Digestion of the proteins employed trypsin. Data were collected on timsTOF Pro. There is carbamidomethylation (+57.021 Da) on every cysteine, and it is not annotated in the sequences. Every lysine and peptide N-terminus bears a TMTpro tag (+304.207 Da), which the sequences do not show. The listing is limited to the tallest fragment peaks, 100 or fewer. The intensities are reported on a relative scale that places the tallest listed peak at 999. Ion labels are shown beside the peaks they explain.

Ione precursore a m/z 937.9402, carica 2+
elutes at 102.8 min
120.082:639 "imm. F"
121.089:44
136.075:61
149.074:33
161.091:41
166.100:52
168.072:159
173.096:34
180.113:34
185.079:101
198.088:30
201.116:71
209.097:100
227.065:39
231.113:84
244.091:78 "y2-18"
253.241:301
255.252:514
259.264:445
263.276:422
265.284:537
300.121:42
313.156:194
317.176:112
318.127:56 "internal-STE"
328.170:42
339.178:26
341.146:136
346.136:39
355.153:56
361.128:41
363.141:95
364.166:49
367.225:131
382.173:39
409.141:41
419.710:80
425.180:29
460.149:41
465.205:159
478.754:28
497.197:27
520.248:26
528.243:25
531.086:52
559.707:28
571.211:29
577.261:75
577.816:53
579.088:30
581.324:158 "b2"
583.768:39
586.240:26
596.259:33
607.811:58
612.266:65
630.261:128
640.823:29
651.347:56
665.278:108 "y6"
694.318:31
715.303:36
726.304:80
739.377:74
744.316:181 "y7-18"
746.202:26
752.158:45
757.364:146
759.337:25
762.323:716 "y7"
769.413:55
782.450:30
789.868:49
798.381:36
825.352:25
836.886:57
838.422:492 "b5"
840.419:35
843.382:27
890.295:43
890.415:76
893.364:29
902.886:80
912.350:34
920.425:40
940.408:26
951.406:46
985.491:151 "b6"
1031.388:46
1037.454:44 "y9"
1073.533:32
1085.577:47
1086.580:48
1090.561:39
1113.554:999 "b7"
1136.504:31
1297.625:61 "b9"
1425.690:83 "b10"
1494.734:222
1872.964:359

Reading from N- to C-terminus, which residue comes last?
The residue is asparagine (N).

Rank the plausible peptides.
FEAGEFQPSQSTEN, 99%

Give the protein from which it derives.
Cytochrome c oxidase assembly factor 6 homolog (LOC100761903, G3GWZ0), residues 65 to 78.

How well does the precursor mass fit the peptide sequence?
That is an error of +0.2 ppm, since the calculated m/z is 937.9400.